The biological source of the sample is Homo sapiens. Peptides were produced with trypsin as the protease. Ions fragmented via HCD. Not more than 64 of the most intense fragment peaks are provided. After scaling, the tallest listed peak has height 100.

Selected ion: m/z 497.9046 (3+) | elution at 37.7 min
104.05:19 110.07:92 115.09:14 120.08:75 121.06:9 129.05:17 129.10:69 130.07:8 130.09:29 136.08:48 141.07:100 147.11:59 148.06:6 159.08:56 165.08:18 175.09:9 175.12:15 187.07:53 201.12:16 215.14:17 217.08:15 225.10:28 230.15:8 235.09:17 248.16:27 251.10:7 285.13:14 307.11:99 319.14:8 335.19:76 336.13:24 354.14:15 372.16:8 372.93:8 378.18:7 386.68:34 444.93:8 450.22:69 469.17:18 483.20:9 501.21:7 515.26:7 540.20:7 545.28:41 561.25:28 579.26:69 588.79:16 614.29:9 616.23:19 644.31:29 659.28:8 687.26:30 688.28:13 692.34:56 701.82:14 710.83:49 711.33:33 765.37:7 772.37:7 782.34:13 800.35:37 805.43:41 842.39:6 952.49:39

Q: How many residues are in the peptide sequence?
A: A total of 13 residues.

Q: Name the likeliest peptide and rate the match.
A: ADESHFLIEN[Deamidated]STK [secure]

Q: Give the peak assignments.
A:
Imm-H	110.07
Imm-F	120.08
y1-H2O	129.10
y1-NH3	130.09
y1	147.11
a2	159.08
b2	187.07
internal-ES	217.08
internal-SH	225.10
y2-H2O	230.15
y2	248.16
internal-HF	285.13
y3	335.19
internal-ESH-H2O	336.13
internal-ESH	354.14
internal-SHF	372.16
y4	450.22
internal-DESH	469.17
internal-ESHF	501.21
b5	540.20
y9^2	545.28
y5-H2O	561.25
y5	579.26
y10^2	588.79
y11-H2O^2	644.31
a6	659.28
b6	687.26
y6	692.34
y12-H2O^2	701.82
y12^2	710.83
b7-H2O	782.34
b7	800.35
y7	805.43
y8	952.49

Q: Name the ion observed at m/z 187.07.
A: That's b2 at m/z 187.07, in other words the first 2 residues (AD), charge 1+.

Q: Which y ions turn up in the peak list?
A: y1, y2, y3, y4, y5, y6, y7, y8, y9, y10 and y12.

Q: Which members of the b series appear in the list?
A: b2, b5, b6 and b7.